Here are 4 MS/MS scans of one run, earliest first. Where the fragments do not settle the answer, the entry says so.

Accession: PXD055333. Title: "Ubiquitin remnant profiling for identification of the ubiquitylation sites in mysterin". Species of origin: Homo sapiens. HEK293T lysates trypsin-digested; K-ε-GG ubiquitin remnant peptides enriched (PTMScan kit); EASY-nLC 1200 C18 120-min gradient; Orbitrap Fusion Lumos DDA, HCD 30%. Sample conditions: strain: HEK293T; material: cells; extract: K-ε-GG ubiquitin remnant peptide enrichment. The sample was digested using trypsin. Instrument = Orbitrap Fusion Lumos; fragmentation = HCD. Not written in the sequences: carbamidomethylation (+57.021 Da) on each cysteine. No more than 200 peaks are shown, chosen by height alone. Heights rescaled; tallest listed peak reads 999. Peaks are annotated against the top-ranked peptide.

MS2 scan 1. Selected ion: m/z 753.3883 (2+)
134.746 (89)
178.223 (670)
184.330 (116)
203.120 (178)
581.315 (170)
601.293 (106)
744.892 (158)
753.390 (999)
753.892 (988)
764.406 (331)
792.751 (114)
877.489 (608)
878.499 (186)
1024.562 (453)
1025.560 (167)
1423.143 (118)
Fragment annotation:
764.406: y_5
877.489: y_6
1024.562: y_7
581.315: y_8 2+
203.120: a_2
753.390: prec 2+
753.892: prec 2+ M+1
878.499: y_6 M+1
1025.560: y_7 M+1
Match: MVNHFIAEFK(gg)R
Certainty: 90%

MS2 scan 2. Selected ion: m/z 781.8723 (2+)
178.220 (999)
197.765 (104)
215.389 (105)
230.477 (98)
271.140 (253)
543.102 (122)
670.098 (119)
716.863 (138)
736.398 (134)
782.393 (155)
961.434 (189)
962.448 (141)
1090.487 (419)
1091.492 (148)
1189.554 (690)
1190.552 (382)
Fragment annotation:
961.434: y_8
1090.487: y_9
1189.554: y_10
1091.492: y_9 M+1
1190.552: y_10 M+1
Match: MK(gg)VELCSFSGYK
Certainty: 90%

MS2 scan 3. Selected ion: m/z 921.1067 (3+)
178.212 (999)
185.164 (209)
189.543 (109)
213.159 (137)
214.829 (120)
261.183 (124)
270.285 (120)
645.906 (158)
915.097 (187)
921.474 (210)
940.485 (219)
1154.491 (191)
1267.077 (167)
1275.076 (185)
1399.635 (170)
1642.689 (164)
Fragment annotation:
940.485: y_7
1642.689: y_14
1275.076: y_21 2+
213.159: b_2
185.164: a_2
915.097: prec-H2O 3+
Match: IVK(gg)ADEHVIDQGDDGDNFYVIER
Certainty: 60%
Could also be: none of these, 40%

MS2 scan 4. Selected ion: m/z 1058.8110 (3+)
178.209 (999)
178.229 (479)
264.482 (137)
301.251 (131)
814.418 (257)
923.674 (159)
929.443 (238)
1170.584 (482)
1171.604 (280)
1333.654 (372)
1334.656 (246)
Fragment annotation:
814.418: y_5
929.443: y_6
1170.584: y_9
1333.654: y_10
1334.656: y_10 M+1
Match: TPYTMSYGDSLYYNNAYGALDAYYK(gg)R
Certainty: 60%
Could also be: none of these, 40%